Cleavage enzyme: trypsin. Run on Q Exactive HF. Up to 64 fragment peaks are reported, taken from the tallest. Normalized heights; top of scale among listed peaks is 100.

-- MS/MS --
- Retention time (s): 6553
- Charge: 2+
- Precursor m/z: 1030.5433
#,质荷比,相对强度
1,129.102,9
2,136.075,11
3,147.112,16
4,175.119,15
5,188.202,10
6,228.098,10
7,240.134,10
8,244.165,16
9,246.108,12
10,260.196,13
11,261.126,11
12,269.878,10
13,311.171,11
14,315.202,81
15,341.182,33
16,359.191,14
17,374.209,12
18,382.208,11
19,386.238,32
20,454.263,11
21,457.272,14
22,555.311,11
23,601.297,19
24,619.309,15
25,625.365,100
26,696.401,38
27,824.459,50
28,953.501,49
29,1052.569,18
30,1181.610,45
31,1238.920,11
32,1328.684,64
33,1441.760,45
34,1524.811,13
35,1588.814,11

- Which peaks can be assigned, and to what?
  147.112 → y1
315.202 → y3
386.238 → y4
457.272 → y5
625.365 → y7
696.401 → y8
824.459 → y10
953.501 → y11
1052.569 → y12
1181.610 → y13
1328.684 → y14
1441.760 → y15
246.108 → b3
359.191 → b4
619.309 → b6
129.102 → y1-18
228.098 → b3-18
341.182 → b4-18
454.263 → b5-18
555.311 → b6-64
601.297 → b6-18
240.134 → internal AAP
261.126 → internal IM[Oxidation]
311.171 → internal AAPA
374.209 → internal LIM[Oxidation]

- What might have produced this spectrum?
  TGSLIM[Oxidation]IFEVEGAAPAAAPAK
Match confidence: almost certain

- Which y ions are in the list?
  y1, y3, y4, y5, y7, y8, y10, y11, y12, y13, y14 and y15.

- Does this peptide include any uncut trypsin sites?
  It has none.

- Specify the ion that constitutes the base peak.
  The ion at m/z 625.365 is y7, corresponding to the last 7 residues (PAAAPAK), charge 1+.

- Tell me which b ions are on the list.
  b3, b4 and b6.